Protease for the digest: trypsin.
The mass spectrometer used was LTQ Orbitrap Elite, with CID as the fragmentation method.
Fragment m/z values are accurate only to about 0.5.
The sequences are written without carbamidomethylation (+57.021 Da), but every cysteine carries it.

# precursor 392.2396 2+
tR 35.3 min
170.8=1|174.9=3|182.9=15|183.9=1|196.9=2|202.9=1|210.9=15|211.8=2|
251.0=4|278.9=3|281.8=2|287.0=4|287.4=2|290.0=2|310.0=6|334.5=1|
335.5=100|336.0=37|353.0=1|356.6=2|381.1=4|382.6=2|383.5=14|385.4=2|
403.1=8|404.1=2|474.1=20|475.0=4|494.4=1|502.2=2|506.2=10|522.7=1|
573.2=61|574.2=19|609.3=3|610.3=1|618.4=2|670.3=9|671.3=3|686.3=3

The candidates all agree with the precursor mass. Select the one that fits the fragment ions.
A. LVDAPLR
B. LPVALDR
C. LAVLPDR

Candidate B. Matches (b and y ions) = 5 for A, 13 for B and 7 for C.

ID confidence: confident, 99%
Annotation: [(174.9, "y1"), (182.9, "a2"), (210.9, "b2"), (287.0, "y5²⁺"), (310.0, "b3"), (335.5, "y6²⁺"), (381.1, "b4"), (403.1, "y3"), (404.1, "y3 isotope"), (474.1, "y4"), (475.0, "y4 isotope"), (573.2, "y5"), (574.2, "y5 isotope"), (609.3, "b6"), (610.3, "b6 isotope"), (670.3, "y6"), (671.3, "y6 isotope")]